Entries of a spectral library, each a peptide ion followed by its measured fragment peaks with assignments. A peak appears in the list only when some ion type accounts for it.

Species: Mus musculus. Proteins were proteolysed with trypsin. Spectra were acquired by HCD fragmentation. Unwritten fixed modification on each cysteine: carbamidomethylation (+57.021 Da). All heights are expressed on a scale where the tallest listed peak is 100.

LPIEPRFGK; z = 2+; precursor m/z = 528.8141
183.149 | 100 <a2>
211.144 | 46 <b2>
472.271 | 14 <y8^2>
604.358 | 90 <y5>
733.401 | 45 <y6>
846.482 | 35 <y7>
Certainty: 99%

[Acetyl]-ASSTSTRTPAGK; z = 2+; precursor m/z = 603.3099
114.055 | 15 <b1>
129.102 | 100 <y1-H2O>
130.086 | 31 <y1-NH3>
147.113 | 61 <y1>
201.087 | 21 <b2>
204.134 | 57 <y2>
270.109 | 24 <b3-H2O>
372.224 | 20 <y4>
503.268 | 21 <y10^2>
546.785 | 29 <y11^2>
730.418 | 23 <y7>
817.458 | 27 <y8>
918.496 | 31 <y9>
1005.523 | 24 <y10>
Certainty: 99%

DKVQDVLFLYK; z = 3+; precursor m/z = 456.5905
101.071 | 7 <Imm-Q>
120.081 | 100 <Imm-F>
129.103 | 88 <y1-H2O>
130.087 | 34 <y1-NH3>
136.076 | 54 <Imm-Y>
147.113 | 67 <y1>
226.119 | 24 <b2-H2O>
228.134 | 13 <int VQ>
233.165 | 60 <int LF-CO>
244.093 | 9 <int QD>
244.130 | 27 <b2>
261.160 | 78 <int LF>
277.155 | 6 <y4-NH3^2>
292.166 | 14 <y2-H2O>
293.150 | 3 <y2-NH3>
293.645 | 3 <b5^2>
310.176 | 100 <y2>
315.204 | 6 <a3>
325.187 | 22 <b3-H2O>
326.172 | 3 <b3-NH3>
328.187 | 2 <int DVL>
343.162 | 14 <int VQD>
343.198 | 25 <b3>
360.226 | 6 <int VLF>
374.244 | 23 <int LFL>
423.260 | 29 <y3>
424.224 | 3 <int FLY>
453.246 | 5 <b4-H2O>
454.230 | 8 <b4-NH3>
471.255 | 11 <b4>
568.274 | 9 <b5-H2O>
569.254 | 13 <b5-NH3>
570.329 | 46 <y4>
586.284 | 54 <b5>
668.327 | 8 <b6-NH3>
683.414 | 27 <y5>
685.352 | 8 <b6>
Certainty: 99%

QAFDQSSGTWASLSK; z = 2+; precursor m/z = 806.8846
101.071 | 16 <a1>
120.081 | 100 <Imm-F>
129.102 | 21 <y1-H2O>
130.087 | 11 <y1-NH3>
147.113 | 20 <y1>
159.092 | 19 <Imm-W>
172.108 | 39 <a2>
173.129 | 5 <int SL-CO>
182.093 | 25 <b2-H2O>
183.077 | 10 <b2-NH3>
198.087 | 4 <int QS-H2O>
200.103 | 36 <b2>
201.123 | 8 <int SL>
216.098 | 5 <int QS>
216.135 | 9 <y2-H2O>
234.145 | 46 <y2>
235.108 | 6 <int FD-CO>
244.093 | 15 <int DQ>
263.103 | 26 <int FD>
327.145 | 7 <int GTW-H2O>
329.161 | 6 <b3-H2O>
330.145 | 19 <b3-NH3>
345.156 | 6 <int GTW>
347.172 | 17 <b3>
347.229 | 18 <y3>
391.161 | 9 <int FDQ>
434.261 | 40 <y4>
444.189 | 22 <b4-H2O>
445.171 | 16 <b4-NH3>
462.199 | 7 <b4>
505.298 | 29 <y5>
572.247 | 15 <b5-H2O>
573.229 | 4 <b5-NH3>
590.255 | 5 <b5>
659.278 | 5 <b6-H2O>
691.377 | 18 <y6>
792.426 | 5 <y7>
797.878 | 6 <parent-H2O^2>
849.447 | 18 <y8>
904.379 | 7 <b9-H2O>
936.479 | 24 <y9>
1005.493 | 4 <y10-H2O>
1023.511 | 33 <y10>
1134.546 | 9 <y11-NH3>
1151.569 | 9 <y11>
1266.598 | 9 <y12>
1413.671 | 5 <y13>
Certainty: 99%

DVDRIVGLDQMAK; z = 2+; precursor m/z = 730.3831
101.071 | 12 <Imm-Q>
104.053 | 27 <Imm-M>
129.102 | 81 <y1-H2O>
130.087 | 41 <y1-NH3>
147.113 | 100 <y1>
187.108 | 17 <a2>
200.140 | 13 <y2-H2O>
215.102 | 16 <b2>
218.150 | 48 <y2>
755.407 | 14 <b7>
868.487 | 17 <b8>
983.510 | 71 <b9>
1111.570 | 47 <b10>
Certainty: 99%